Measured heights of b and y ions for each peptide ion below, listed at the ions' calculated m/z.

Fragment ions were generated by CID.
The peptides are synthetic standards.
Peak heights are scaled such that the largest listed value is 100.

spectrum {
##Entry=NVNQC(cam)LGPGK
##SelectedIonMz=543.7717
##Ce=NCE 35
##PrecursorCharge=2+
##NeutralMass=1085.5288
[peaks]
Ion at 204.134, int. 1 <y2>
Ion at 214.119, int. 19 <b2>
Ion at 301.187, int. 18 <y3>
Ion at 316.165, int. 1 <y6++>
Ion at 328.162, int. 3 <b3>
Ion at 358.208, int. 29 <y4>
Ion at 380.195, int. 1 <y7++>
Ion at 437.216, int. 17 <y8++>
Ion at 456.220, int. 6 <b4>
Ion at 471.293, int. 8 <y5>
Ion at 486.750, int. 8 <y9++>
Ion at 616.251, int. 4 <b5>
Ion at 631.323, int. 17 <y6>
Ion at 729.335, int. 14 <b6>
Ion at 759.382, int. 15 <y7>
Ion at 786.356, int. 8 <b7>
Ion at 873.425, int. 100 <y8>
Ion at 883.409, int. 1 <b8>
Ion at 940.431, int. 2 <b9>
Ion at 972.493, int. 1 <y9>
}

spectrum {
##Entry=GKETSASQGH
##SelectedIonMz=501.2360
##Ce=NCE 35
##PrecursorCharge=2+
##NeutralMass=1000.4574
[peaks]
Ion at 156.077, int. 11 <y1>
Ion at 186.124, int. 20 <b2>
Ion at 213.098, int. 12 <y2>
Ion at 315.166, int. 21 <b3>
Ion at 341.157, int. 2 <y3>
Ion at 344.156, int. 4 <y7++>
Ion at 395.190, int. 3 <b8++>
Ion at 408.678, int. 1 <y8++>
Ion at 416.214, int. 31 <b4>
Ion at 423.701, int. 100 <b9++>
Ion at 428.189, int. 14 <y4>
Ion at 472.725, int. 5 <y9++>
Ion at 503.246, int. 2 <b5>
Ion at 574.283, int. 8 <b6>
Ion at 586.258, int. 30 <y6>
Ion at 661.315, int. 3 <b7>
Ion at 687.306, int. 67 <y7>
Ion at 789.374, int. 11 <b8>
Ion at 816.348, int. 56 <y8>
Ion at 846.395, int. 19 <b9>
}

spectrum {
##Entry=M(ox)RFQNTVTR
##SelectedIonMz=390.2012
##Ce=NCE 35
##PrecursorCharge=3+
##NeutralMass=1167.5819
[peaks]
Ion at 175.119, int. 7 <y1>
Ion at 188.121, int. 2 <y3++>
Ion at 226.110, int. 1 <b3++>
Ion at 238.645, int. 3 <y4++>
Ion at 276.167, int. 67 <y2>
Ion at 290.139, int. 29 <b4++>
Ion at 295.666, int. 5 <y5++>
Ion at 304.144, int. 5 <b2>
Ion at 347.160, int. 19 <b5++>
Ion at 359.696, int. 4 <y6++>
Ion at 375.235, int. 100 <y3>
Ion at 397.684, int. 42 <b6++>
Ion at 433.230, int. 8 <y7++>
Ion at 447.219, int. 13 <b7++>
Ion at 451.212, int. 8 <b3>
Ion at 476.283, int. 17 <y4>
Ion at 497.742, int. 3 <b8++>
Ion at 511.281, int. 1 <y8++>
Ion at 579.271, int. 12 <b4>
Ion at 590.326, int. 12 <y5>
Ion at 693.314, int. 8 <b5>
Ion at 718.384, int. 1 <y6>
Ion at 794.361, int. 2 <b6>
}

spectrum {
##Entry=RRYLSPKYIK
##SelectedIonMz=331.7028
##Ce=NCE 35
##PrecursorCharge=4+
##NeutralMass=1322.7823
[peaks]
Ion at 130.602, int. 17 <y2++>
Ion at 147.113, int. 21 <y1>
Ion at 157.108, int. 3 <b2++>
Ion at 159.429, int. 1 <b3+++>
Ion at 184.457, int. 1 <y4+++>
Ion at 197.124, int. 1 <b4+++>
Ion at 212.134, int. 21 <y3++>
Ion at 226.134, int. 7 <b5+++>
Ion at 238.640, int. 5 <b3++>
Ion at 258.485, int. 2 <b6+++>
Ion at 260.197, int. 17 <y2>
Ion at 276.181, int. 1 <y4++>
Ion at 283.513, int. 1 <y7+++>
Ion at 313.210, int. 4 <b2>
Ion at 324.708, int. 21 <y5++>
Ion at 337.867, int. 1 <y8+++>
Ion at 338.698, int. 87 <b5++>
Ion at 368.224, int. 2 <y6++>
Ion at 387.224, int. 20 <b6++>
Ion at 393.233, int. 32 <b9+++>
Ion at 423.260, int. 51 <y3>
Ion at 451.272, int. 100 <b7++>
Ion at 476.273, int. 1 <b3>
Ion at 506.297, int. 2 <y8++>
Ion at 532.804, int. 13 <b8++>
Ion at 551.355, int. 2 <y4>
Ion at 584.348, int. 1 <y9++>
Ion at 589.346, int. 2 <b9++>
Ion at 589.357, int. 2 <b4>
Ion at 648.408, int. 1 <y5>
Ion at 676.389, int. 1 <b5>
Ion at 735.440, int. 1 <y6>
Ion at 773.442, int. 1 <b6>
Ion at 848.524, int. 1 <y7>
Ion at 1011.587, int. 1 <y8>
}

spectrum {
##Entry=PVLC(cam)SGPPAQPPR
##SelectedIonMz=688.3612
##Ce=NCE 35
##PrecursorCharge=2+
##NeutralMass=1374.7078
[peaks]
Ion at 197.128, int. 4 <b2>
Ion at 272.172, int. 4 <y2>
Ion at 310.213, int. 14 <b3>
Ion at 333.190, int. 4 <y6++>
Ion at 369.224, int. 86 <y3>
Ion at 381.716, int. 4 <y7++>
Ion at 410.227, int. 1 <y8++>
Ion at 470.243, int. 18 <b4>
Ion at 497.283, int. 17 <y4>
Ion at 533.759, int. 12 <y10++>
Ion at 557.275, int. 16 <b5>
Ion at 568.320, int. 3 <y5>
Ion at 590.301, int. 33 <y11++>
Ion at 614.297, int. 29 <b6>
Ion at 639.835, int. 9 <y12++>
Ion at 665.373, int. 11 <y6>
Ion at 711.349, int. 3 <b7>
Ion at 762.426, int. 97 <y7>
Ion at 808.402, int. 2 <b8>
Ion at 819.447, int. 60 <y8>
Ion at 879.439, int. 14 <b9>
Ion at 906.479, int. 65 <y9>
Ion at 1007.498, int. 100 <b10>
Ion at 1066.510, int. 51 <y10>
Ion at 1104.551, int. 5 <b11>
Ion at 1179.594, int. 29 <y11>
Ion at 1201.603, int. 7 <b12>
Ion at 1278.662, int. 1 <y12>
}

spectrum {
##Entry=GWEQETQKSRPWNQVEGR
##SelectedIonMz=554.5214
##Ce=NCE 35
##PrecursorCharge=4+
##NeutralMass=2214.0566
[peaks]
Ion at 175.119, int. 1 <y1>
Ion at 181.095, int. 1 <y3++>
Ion at 230.629, int. 2 <y4++>
Ion at 232.140, int. 8 <y2>
Ion at 244.108, int. 76 <b2>
Ion at 294.659, int. 2 <y5++>
Ion at 361.183, int. 40 <y3>
Ion at 373.151, int. 9 <b3>
Ion at 381.200, int. 1 <y9+++>
Ion at 410.211, int. 1 <y10+++>
Ion at 410.867, int. 1 <b10+++>
Ion at 443.218, int. 1 <b11+++>
Ion at 444.720, int. 1 <y7++>
Ion at 460.251, int. 27 <y4>
Ion at 493.246, int. 7 <y8++>
Ion at 494.230, int. 3 <b8++>
Ion at 501.209, int. 6 <b4>
Ion at 505.244, int. 2 <b12+++>
Ion at 529.278, int. 10 <y13+++>
Ion at 543.259, int. 30 <b13+++>
Ion at 571.297, int. 5 <y9++>
Ion at 572.292, int. 21 <y14+++>
Ion at 588.310, int. 5 <y5>
Ion at 614.813, int. 78 <y10++>
Ion at 614.978, int. 78 <y15+++>
Ion at 615.797, int. 100 <b10++>
Ion at 630.252, int. 3 <b5>
Ion at 657.993, int. 14 <y16+++>
Ion at 661.982, int. 5 <b16+++>
Ion at 678.860, int. 4 <y11++>
Ion at 702.353, int. 6 <y6>
Ion at 731.299, int. 25 <b6>
Ion at 742.889, int. 3 <y12++>
Ion at 757.363, int. 10 <b12++>
Ion at 793.413, int. 2 <y13++>
Ion at 814.384, int. 16 <b13++>
Ion at 857.935, int. 2 <y14++>
Ion at 859.358, int. 1 <b7>
Ion at 878.414, int. 46 <b14++>
Ion at 927.948, int. 1 <b15++>
Ion at 985.485, int. 1 <y8>
Ion at 986.485, int. 1 <y16++>
Ion at 1020.980, int. 1 <b17++>
Ion at 1074.485, int. 1 <b9>
}

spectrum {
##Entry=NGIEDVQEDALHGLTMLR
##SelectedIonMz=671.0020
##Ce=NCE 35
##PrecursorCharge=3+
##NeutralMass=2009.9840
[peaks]
Ion at 210.125, int. 1 <y3++>
Ion at 285.156, int. 100 <b3>
Ion at 288.203, int. 4 <y2>
Ion at 317.191, int. 1 <y5++>
Ion at 345.702, int. 1 <y6++>
Ion at 414.198, int. 32 <b4>
Ion at 414.231, int. 32 <y7++>
Ion at 419.243, int. 3 <y3>
Ion at 470.773, int. 4 <y8++>
Ion at 506.292, int. 26 <y9++>
Ion at 520.291, int. 13 <y4>
Ion at 529.225, int. 9 <b5>
Ion at 563.805, int. 16 <y10++>
Ion at 628.327, int. 75 <y11++>
Ion at 633.375, int. 32 <y5>
Ion at 661.305, int. 7 <b12++>
Ion at 689.815, int. 2 <b13++>
Ion at 690.397, int. 21 <y6>
Ion at 741.890, int. 94 <y13++>
Ion at 756.352, int. 6 <b7>
Ion at 796.881, int. 1 <b15++>
Ion at 827.456, int. 15 <y7>
Ion at 862.401, int. 1 <b16++>
Ion at 885.395, int. 5 <b8>
Ion at 918.943, int. 1 <b17++>
Ion at 940.540, int. 5 <y8>
Ion at 1000.422, int. 5 <b9>
Ion at 1011.577, int. 5 <y9>
Ion at 1071.459, int. 2 <b10>
Ion at 1126.604, int. 2 <y10>
Ion at 1184.543, int. 2 <b11>
Ion at 1255.646, int. 1 <y11>
Ion at 1321.602, int. 1 <b12>
Ion at 1378.623, int. 1 <b13>
Ion at 1383.705, int. 1 <y12>
Ion at 1482.773, int. 1 <y13>
}

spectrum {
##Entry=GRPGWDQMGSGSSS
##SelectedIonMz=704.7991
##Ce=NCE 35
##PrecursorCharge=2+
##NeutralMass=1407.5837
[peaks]
Ion at 214.130, int. 12 <b2>
Ion at 280.114, int. 2 <y3>
Ion at 311.183, int. 1 <b3>
Ion at 337.135, int. 3 <y4>
Ion at 368.204, int. 1 <b4>
Ion at 399.188, int. 1 <b7++>
Ion at 424.167, int. 4 <y5>
Ion at 481.189, int. 15 <y6>
Ion at 493.219, int. 2 <b9++>
Ion at 536.735, int. 4 <b10++>
Ion at 554.283, int. 21 <b5>
Ion at 565.246, int. 12 <b11++>
Ion at 608.762, int. 62 <b12++>
Ion at 612.229, int. 16 <y7>
Ion at 652.278, int. 100 <b13++>
Ion at 669.310, int. 27 <b6>
Ion at 676.288, int. 7 <y13++>
Ion at 740.288, int. 13 <y8>
Ion at 797.369, int. 15 <b7>
Ion at 855.315, int. 12 <y9>
Ion at 928.409, int. 41 <b8>
Ion at 985.431, int. 16 <b9>
Ion at 1041.394, int. 2 <y10>
Ion at 1072.463, int. 19 <b10>
Ion at 1098.416, int. 1 <y11>
Ion at 1129.484, int. 13 <b11>
Ion at 1195.468, int. 67 <y12>
Ion at 1216.516, int. 11 <b12>
}

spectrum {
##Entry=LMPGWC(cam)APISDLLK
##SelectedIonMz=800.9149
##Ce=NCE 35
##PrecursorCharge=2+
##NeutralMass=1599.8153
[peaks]
Ion at 245.132, int. 1 <b2>
Ion at 260.197, int. 1 <y2>
Ion at 342.185, int. 1 <b3>
Ion at 373.281, int. 1 <y3>
Ion at 393.242, int. 1 <y7++>
Ion at 399.206, int. 1 <b4>
Ion at 488.308, int. 1 <y4>
Ion at 575.340, int. 1 <y5>
Ion at 585.285, int. 1 <b5>
Ion at 601.816, int. 1 <y10++>
Ion at 630.326, int. 1 <y11++>
Ion at 678.853, int. 100 <y12++>
Ion at 688.424, int. 1 <y6>
Ion at 744.373, int. 1 <y13++>
Ion at 745.316, int. 1 <b6>
Ion at 785.477, int. 2 <y7>
Ion at 816.353, int. 1 <b7>
Ion at 856.514, int. 2 <y8>
Ion at 913.406, int. 1 <b8>
Ion at 1016.544, int. 3 <y9>
Ion at 1026.490, int. 1 <b9>
Ion at 1113.522, int. 1 <b10>
Ion at 1202.624, int. 1 <y10>
Ion at 1228.549, int. 1 <b11>
Ion at 1259.645, int. 1 <y11>
Ion at 1341.633, int. 1 <b12>
Ion at 1356.698, int. 3 <y12>
Ion at 1454.717, int. 1 <b13>
}

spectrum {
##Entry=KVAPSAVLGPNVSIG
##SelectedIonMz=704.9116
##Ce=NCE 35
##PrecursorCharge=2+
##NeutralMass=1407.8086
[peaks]
Ion at 228.171, int. 1 <b2>
Ion at 276.155, int. 5 <y3>
Ion at 299.208, int. 10 <b3>
Ion at 327.203, int. 2 <b7++>
Ion at 375.224, int. 1 <y4>
Ion at 396.261, int. 1 <b4>
Ion at 412.255, int. 1 <b9++>
Ion at 483.293, int. 3 <b5>
Ion at 489.267, int. 1 <y5>
Ion at 517.803, int. 3 <b11++>
Ion at 554.330, int. 15 <b6>
Ion at 567.338, int. 25 <b12++>
Ion at 586.320, int. 14 <y6>
Ion at 610.854, int. 47 <b13++>
Ion at 643.341, int. 54 <y7>
Ion at 653.398, int. 67 <b7>
Ion at 667.396, int. 100 <b14++>
Ion at 756.425, int. 41 <y8>
Ion at 766.482, int. 77 <b8>
Ion at 823.504, int. 17 <b9>
Ion at 855.493, int. 13 <y9>
Ion at 920.556, int. 1 <b10>
Ion at 926.531, int. 2 <y10>
Ion at 1013.563, int. 1 <y11>
Ion at 1034.599, int. 5 <b11>
Ion at 1110.615, int. 26 <y12>
Ion at 1133.668, int. 31 <b12>
Ion at 1181.652, int. 6 <y13>
Ion at 1220.700, int. 12 <b13>
Ion at 1280.721, int. 1 <y14>
Ion at 1333.784, int. 1 <b14>
}